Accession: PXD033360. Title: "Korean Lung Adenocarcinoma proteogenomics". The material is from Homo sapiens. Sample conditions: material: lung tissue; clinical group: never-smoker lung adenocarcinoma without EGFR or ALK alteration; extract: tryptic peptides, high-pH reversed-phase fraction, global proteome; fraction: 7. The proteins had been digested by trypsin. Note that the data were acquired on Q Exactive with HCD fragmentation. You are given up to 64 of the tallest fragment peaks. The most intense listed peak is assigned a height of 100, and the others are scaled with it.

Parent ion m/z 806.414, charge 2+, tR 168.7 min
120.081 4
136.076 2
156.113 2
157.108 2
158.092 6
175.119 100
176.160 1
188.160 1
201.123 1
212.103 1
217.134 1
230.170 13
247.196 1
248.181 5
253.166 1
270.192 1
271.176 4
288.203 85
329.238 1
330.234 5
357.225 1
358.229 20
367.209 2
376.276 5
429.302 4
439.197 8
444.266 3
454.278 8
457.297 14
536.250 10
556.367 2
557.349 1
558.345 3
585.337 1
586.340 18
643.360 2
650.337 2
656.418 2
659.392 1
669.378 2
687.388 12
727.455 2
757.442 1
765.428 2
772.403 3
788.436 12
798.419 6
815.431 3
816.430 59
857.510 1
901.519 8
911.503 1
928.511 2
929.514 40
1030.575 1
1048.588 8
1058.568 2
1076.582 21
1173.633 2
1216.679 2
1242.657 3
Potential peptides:
- [+229.1629]-QVETELFPC[+47.9847]LR - good
Modifications: a TMT 6/10/11-plex tag on the N-terminus and trioxidation on C9 | Molecular formula: C67[13C]4H115N16[15N]O23S | Cleavages seen: 10 of 10 | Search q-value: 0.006 | Precursor neutral mass: 1610.813 Da
Assignments:
ion	m/z
F immonium	120.081
y1-H2O	157.108
y1-NH3	158.092
y1	175.119
tag ion	230.170
y2-H2O	270.192
y2-NH3	271.176
y2	288.203
a1	330.234
b1	358.229
a2	429.302
y3	439.197
b2	457.297
y4	536.250
a3	558.345
b3	586.340
a4	659.392
b4-H2O	669.378
b4	687.388
a5	788.436
b5-H2O	798.419
b5	816.430
a6	901.519
b6-H2O	911.503
b6	929.514
a7	1048.588
b7-H2O	1058.568
b7	1076.582
b8	1173.633